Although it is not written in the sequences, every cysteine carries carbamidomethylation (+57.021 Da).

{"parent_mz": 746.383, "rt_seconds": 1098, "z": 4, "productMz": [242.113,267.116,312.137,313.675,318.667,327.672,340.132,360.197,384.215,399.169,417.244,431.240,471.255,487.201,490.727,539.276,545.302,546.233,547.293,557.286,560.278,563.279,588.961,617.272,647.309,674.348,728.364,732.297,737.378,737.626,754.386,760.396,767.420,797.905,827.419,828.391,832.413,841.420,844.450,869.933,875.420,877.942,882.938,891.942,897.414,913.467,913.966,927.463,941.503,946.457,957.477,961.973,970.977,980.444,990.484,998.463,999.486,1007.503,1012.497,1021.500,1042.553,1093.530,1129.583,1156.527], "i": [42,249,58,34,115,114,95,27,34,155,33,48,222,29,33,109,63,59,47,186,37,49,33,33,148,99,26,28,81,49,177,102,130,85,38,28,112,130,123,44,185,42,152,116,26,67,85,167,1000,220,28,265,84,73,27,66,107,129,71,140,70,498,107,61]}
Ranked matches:
#1 RMAPTPIPTRSPSDSSTASTPVAEQIER	0.99
PTMs: none
Chemical formula: C124H208N38O45S
Calculated monoisotopic mass: 2981.4876 Da
Explained intensity: 56%
Bonds covered: 14 of 27
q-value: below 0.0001
Species: Homo sapiens
Observed mass: 2981.503 Da
Residues whose order the peaks leave open: R1-T5, P8-D14, V22-A23, I26-R28
Peaks accounted for: 318.667: b6-H2O++; 327.672: b6++; 384.215: b7++; 417.244: y3; 471.255: y8++; 539.276: b5-H2O; 545.302: y4; 557.286: b5; 674.348: y5; 754.386: b14++; 767.420: b7; 797.905: b15++; 827.419: y7-NH3; 832.413: b16-H2O++; 841.420: b16++; 844.450: y7; 882.938: b17-H2O++; 891.942: b17++; 927.463: b18++; 941.503: y8; 961.973: b19-H2O++; 970.977: b19++; 1012.497: b20-H2O++; 1021.500: b20++; 1042.553: y9; 1129.583: y10

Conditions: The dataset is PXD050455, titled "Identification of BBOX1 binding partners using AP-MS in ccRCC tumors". The biological source of the sample is Homo sapiens. The sample: material: cell-derived xenograft tumor; extract: HA-agarose immunoprecipitate, tryptic digest. The digesting enzyme was trypsin. Fragmentation was carried out by HCD, with Q Exactive HF as the instrument.